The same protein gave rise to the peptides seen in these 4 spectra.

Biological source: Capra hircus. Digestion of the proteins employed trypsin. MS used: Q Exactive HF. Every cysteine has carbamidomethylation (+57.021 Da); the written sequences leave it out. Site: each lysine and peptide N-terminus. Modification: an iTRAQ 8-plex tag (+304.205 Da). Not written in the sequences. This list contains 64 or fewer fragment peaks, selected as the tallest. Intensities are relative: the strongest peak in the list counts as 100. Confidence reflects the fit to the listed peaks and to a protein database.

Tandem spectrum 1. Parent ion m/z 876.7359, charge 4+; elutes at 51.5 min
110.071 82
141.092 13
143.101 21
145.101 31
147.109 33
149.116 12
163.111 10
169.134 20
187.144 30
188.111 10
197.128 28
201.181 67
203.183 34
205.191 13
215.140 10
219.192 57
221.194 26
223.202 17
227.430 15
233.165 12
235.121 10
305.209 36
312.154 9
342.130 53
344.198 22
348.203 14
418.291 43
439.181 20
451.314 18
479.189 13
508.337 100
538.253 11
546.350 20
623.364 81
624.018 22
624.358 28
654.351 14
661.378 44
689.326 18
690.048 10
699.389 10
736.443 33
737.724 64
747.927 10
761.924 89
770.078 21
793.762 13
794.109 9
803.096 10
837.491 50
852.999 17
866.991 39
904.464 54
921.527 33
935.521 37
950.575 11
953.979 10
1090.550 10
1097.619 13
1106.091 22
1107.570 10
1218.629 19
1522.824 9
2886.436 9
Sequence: LQDQDWKPLHPEDPVFLTLDGK (secure, 99%)
Peaks accounted for: 110.071: immonium H | 169.134: int. PV-CO | 187.144: int. LT-CO | 197.128: int. PV | 215.140: int. LT | 305.209: whole tag | 312.154: int. DPV | 342.130: int. PED | 348.203: int. PLH | 418.291: b1 | 439.181: int. PEDP | 451.314: y1 | 479.189: int. HPED | 508.337: y2 | 546.350: b2 | 623.364: y3 | 624.018: b10³⁺ | 624.358: b10³⁺+i | 661.378: b3 | 689.326: int. PLHPED | 699.389: b12³⁺ | 736.443: y4 | 737.724: b13³⁺ | 761.924: b7²⁺ | 770.078: b14³⁺ | 803.096: b15³⁺ | 837.491: y5 | 866.991: b9²⁺ | 904.464: b5 | 935.521: b10²⁺ | 950.575: y6 | 1090.550: b6 | 1106.091: b13²⁺ | 1522.824: b7

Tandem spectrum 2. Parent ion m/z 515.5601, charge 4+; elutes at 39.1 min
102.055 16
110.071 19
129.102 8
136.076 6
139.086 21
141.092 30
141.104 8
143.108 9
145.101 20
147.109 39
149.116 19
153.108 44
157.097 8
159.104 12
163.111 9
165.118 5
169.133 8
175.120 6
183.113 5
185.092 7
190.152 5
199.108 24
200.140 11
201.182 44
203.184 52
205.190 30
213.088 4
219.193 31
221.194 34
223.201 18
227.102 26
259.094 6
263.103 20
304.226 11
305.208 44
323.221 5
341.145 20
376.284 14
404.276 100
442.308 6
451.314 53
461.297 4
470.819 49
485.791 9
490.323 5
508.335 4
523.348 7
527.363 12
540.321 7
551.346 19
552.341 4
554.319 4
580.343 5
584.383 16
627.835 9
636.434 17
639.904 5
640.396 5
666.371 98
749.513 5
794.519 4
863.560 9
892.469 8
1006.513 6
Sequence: VFDPENLGKK (secure, 99%)
Peaks accounted for: 102.055: immonium E | 305.208: whole tag | 341.145: int. PEN | 376.284: a1 | 404.276: b1 | 442.308: y2²⁺ | 451.314: y1 | 470.819: y3²⁺ | 523.348: a2 | 527.363: y4²⁺ | 551.346: b2 | 584.383: y5²⁺ | 639.904: y6-H2O²⁺ | 640.396: y6-NH3²⁺ | 666.371: b3 | 892.469: b5 | 1006.513: b6

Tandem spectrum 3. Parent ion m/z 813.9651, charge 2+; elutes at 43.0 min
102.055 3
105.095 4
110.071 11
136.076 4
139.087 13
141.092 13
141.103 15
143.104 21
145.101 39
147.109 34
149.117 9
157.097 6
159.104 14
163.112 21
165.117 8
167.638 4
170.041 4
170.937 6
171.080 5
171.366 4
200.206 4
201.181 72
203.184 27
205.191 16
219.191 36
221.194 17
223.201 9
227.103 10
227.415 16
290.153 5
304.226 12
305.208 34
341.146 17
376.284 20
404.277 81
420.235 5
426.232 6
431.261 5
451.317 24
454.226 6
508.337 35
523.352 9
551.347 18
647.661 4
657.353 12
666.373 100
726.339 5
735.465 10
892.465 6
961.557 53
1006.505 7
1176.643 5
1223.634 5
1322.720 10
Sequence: VFDPENLGK (secure, 99%)
Peaks accounted for: 102.055: immonium E | 341.146: int. PEN | 376.284: a1 | 404.277: b1 | 451.317: y1 | 454.226: int. PENL | 508.337: y2 | 523.352: a2 | 551.347: b2 | 666.373: b3 | 735.465: y4 | 892.465: b5 | 961.557: y6 | 1006.505: b6 | 1223.634: y8

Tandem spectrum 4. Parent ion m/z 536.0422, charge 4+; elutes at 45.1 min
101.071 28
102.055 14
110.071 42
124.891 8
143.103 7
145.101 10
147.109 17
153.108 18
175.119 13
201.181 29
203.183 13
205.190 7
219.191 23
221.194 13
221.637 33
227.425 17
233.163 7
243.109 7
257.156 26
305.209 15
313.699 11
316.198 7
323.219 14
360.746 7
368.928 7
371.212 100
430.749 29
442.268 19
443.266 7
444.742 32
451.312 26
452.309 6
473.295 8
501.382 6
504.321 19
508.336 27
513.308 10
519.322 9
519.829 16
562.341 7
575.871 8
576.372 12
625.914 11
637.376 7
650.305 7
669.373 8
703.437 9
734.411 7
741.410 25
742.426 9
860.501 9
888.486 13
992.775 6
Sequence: HALDFIQNFNEGK (secure, 99%)
Peaks accounted for: 101.071: immonium Q | 102.055: immonium E | 110.071: immonium H | 221.637: b1²⁺ | 257.156: b2²⁺ | 305.209: whole tag | 313.699: b3²⁺ | 371.212: b4²⁺ | 442.268: b1 | 444.742: b5²⁺ | 451.312: y1 | 508.336: y2 | 513.308: b2 | 637.376: y3 | 734.411: y4-NH3 | 741.410: b4 | 888.486: b5

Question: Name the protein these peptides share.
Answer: Aspartoacylase (ASPA, A0A452G2W5).

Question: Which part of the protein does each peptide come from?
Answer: VFDPENLGK (72-80), VFDPENLGKK (72-81), HALDFIQNFNEGK (201-213), LQDQDWKPLHPEDPVFLTLDGK (247-268).

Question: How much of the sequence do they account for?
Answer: 45 out of 313 residues (14%).